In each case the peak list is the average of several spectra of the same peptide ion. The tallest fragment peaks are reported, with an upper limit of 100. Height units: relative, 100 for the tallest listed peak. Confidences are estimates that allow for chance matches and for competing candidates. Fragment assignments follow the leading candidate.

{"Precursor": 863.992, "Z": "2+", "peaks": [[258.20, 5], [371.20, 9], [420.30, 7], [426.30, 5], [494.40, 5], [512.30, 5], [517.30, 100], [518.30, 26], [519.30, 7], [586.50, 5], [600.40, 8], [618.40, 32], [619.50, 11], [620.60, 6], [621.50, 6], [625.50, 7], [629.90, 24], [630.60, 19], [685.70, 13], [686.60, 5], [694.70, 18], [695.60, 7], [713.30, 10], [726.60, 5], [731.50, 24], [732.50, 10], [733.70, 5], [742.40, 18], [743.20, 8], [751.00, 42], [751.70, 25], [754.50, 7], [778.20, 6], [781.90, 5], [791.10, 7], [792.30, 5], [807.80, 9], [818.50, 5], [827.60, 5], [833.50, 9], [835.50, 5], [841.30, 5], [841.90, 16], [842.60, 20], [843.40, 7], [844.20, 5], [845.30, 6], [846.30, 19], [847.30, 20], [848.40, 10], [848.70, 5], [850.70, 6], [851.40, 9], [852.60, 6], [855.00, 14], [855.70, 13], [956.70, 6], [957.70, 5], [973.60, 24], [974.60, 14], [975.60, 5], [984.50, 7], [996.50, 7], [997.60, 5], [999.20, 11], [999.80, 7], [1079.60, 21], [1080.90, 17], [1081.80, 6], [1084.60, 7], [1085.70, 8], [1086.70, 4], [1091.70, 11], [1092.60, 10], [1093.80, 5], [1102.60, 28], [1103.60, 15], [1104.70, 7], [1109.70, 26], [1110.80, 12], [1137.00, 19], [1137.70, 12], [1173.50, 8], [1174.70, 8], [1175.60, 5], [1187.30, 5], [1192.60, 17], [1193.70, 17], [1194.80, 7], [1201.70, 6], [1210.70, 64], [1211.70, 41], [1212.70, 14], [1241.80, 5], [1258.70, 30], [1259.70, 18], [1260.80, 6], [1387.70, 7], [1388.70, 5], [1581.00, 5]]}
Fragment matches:
420.30: y3 +C[+57.0215]LK
517.30: y4 +P
618.40: y5 +T
731.50: y6 +L
973.60: y8 +NK
1102.60: y9 +E
1201.70: y10 +V
1258.70: y11 +G
629.90: y11^2
1387.70: y12 +E
751.00: y13^2 +L
625.50: b6
754.50: b7 +E
996.50: b9 +NK
1109.70: b10 +L
1210.70: b11 +T
1581.00: b14 +PC[+57.0215]L
600.40: y5-H2O
842.60: y7-NH3
1084.60: y9-H2O
851.40: b8-NH3
1091.70: b10-H2O
1193.70: b11-NH3
855.00: prec-H2O^2
518.30: y4 M+1
619.50: y5 M+1
732.50: y6 M+1
843.40: y7-NH3 M+1
852.60: b8-NH3 M+1
974.60: y8 M+1
997.60: b9 M+1
1103.60: y9 M+1
1110.80: b10 M+1
1194.80: b11-NH3 M+1
1211.70: b11 M+1
1259.70: y11 M+1
1388.70: y12 M+1
Likeliest peptide: LLLEGVENKLTPC[+57.0215]LK
Confidence in the match: confident, 99%
Modified residues: carbamidomethylation on C13 | Explained intensity: 56% | From protein: Long-chain-fatty-acid--CoA ligase 1 (Acsl1, P18163) | Location: 209-223 | Organism: Rattus norvegicus

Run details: The material is from Rattus norvegicus. Method used for fragmentation: CID. Fragment m/z values are accurate only to about 0.5.